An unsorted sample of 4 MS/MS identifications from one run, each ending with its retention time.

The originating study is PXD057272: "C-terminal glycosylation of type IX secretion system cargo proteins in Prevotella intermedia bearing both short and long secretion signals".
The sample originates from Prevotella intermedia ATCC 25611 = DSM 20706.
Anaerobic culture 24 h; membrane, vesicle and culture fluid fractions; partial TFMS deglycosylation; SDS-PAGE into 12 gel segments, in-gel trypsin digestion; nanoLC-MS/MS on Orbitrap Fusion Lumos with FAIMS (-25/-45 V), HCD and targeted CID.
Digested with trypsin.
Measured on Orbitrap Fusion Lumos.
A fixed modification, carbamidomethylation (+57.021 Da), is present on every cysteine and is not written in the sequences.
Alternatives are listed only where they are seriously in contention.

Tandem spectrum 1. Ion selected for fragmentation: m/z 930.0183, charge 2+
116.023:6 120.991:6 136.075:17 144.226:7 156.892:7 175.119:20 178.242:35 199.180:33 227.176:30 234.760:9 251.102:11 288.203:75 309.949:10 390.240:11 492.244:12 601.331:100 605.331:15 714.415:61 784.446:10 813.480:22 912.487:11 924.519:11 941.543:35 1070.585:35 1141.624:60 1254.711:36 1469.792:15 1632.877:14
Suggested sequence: IIYSQLAQ(deam)QVLPTDLR - almost certain, 98%
Peak annotations: Y immonium = 136.075; y1 = 175.119; a2 = 199.180; b2 = 227.176; int. YS = 251.102; y2 = 288.203; b3 = 390.240; int. IYSQ = 492.244; y5 = 601.331; b5 = 605.331; y6 = 714.415; y7 = 813.480; y8-NH3 = 924.519; y8 = 941.543; y9 = 1070.585; y10 = 1141.624; y11 = 1254.711; y13 = 1469.792; y14 = 1632.877
Recorded at 50.2 min

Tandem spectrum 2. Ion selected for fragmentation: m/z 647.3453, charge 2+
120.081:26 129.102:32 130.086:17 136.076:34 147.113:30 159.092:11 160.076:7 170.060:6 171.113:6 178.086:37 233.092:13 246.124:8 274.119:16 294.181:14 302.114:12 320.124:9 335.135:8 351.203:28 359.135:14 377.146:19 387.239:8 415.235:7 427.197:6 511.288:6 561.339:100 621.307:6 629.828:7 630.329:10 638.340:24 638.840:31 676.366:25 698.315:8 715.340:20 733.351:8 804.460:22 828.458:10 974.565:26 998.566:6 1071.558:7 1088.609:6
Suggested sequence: (ac)-YNGLKDPLGFK - highly likely, 90%
Peak annotations: F immonium = 120.081; y1-H2O = 129.102; y1-NH3 = 130.086; Y immonium = 136.076; y1 = 147.113; int. GL = 171.113; a1 = 178.086; y2 = 294.181; b2-H2O = 302.114; b2 = 320.124; y3 = 351.203; b3-H2O = 359.135; b3 = 377.146; int. PLGF = 415.235; y5 = 561.339; precursor-H2O++ = 638.340; precursor-H2O++ 13C = 638.840; y6 = 676.366; b6-H2O = 715.340; b6 = 733.351; y7 = 804.460; y9 = 974.565; y10 = 1088.609
Recorded at 41.3 min

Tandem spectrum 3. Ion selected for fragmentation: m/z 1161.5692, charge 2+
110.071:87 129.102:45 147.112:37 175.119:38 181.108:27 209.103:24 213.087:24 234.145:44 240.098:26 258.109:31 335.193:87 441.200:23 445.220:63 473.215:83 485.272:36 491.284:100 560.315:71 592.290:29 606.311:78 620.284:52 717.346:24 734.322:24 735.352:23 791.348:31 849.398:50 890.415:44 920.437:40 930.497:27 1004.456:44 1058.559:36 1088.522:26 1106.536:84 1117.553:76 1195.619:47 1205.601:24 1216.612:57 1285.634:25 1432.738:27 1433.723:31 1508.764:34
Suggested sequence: TYAHFNGVNLVSVANEN(deam)GVTSK - almost certain, 99%
Peak annotations: H immonium = 110.071; y1-H2O = 129.102; y1 = 147.112; int. AH-CO = 181.108; int. AH = 209.103; y2 = 234.145; y3 = 335.193; a4 = 445.220; b4 = 473.215; y5 = 491.284; a5 = 592.290; y6 = 606.311; b5 = 620.284; y7-H2O = 717.346; b6 = 734.322; y7 = 735.352; b7 = 791.348; y8 = 849.398; b8 = 890.415; y9 = 920.437; b9 = 1004.456; b21++ = 1088.522; y11 = 1106.536; b10 = 1117.553; y12 = 1205.601; b11 = 1216.612; b12-H2O = 1285.634; y14 = 1432.738
Recorded at 39.0 min

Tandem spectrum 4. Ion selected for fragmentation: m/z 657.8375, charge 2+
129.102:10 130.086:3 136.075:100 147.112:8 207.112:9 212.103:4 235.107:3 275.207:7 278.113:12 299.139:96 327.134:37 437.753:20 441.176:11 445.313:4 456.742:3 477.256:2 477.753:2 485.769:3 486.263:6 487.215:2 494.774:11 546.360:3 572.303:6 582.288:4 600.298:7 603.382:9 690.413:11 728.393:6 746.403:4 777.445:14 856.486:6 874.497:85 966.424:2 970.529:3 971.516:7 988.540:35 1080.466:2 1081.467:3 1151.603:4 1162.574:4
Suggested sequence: YYNPSSGTGIKK - almost certain, 99%
Peak annotations: y1-H2O = 129.102; y1-NH3 = 130.086; Y immonium = 136.075; y1 = 147.112; int. NP = 212.103; y2 = 275.207; int. YN = 278.113; a2 = 299.139; b2 = 327.134; y9++ = 437.753; b3 = 441.176; y4 = 445.313; y10-H2O++ = 485.769; y10-NH3++ = 486.263; int. PSSGTG = 487.215; y10++ = 494.774; y5 = 546.360; y6 = 603.382; y7 = 690.413; y8 = 777.445; y9-H2O = 856.486; y9 = 874.497; y10-H2O = 970.529; y10-NH3 = 971.516; y10 = 988.540; y11 = 1151.603
Recorded at 22.1 min